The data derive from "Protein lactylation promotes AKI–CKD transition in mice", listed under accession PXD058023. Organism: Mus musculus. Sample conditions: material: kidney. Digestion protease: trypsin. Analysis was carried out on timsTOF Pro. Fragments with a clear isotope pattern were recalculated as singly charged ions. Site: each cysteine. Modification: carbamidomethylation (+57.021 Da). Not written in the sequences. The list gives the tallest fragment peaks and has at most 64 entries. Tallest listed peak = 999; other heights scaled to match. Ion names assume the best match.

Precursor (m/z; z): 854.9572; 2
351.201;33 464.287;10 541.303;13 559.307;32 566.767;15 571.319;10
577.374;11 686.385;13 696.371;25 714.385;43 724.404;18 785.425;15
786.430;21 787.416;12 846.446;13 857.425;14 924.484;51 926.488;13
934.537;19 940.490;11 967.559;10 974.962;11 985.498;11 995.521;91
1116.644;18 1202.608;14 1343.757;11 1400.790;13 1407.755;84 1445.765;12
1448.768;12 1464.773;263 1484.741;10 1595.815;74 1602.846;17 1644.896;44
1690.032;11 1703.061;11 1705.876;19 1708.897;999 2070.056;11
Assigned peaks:
351.201	y3
464.287	y4
577.374	y5
724.404	y6
924.484	y8
995.521	y9
1407.755	y12
1464.773	y13
1595.815	y14
714.385	b6
785.425	b7
985.498	b9
566.767	b10++
1343.757	y12-CH4SO
696.371	b6-H2O
686.385	a6
846.446	parent-NH3++
1708.897	parent
Matches: {"IMGPTK[hydroxyisobutyryl]AAEM[Oxidation]LLFGK": "highly likely, 90%"}
Cleavages seen: 9 of 14; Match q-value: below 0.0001; Protein match: Enoyl-CoA delta isomerase 3, peroxisomal (Eci3, Q78JN3); Measured neutral mass: 1707.900 Da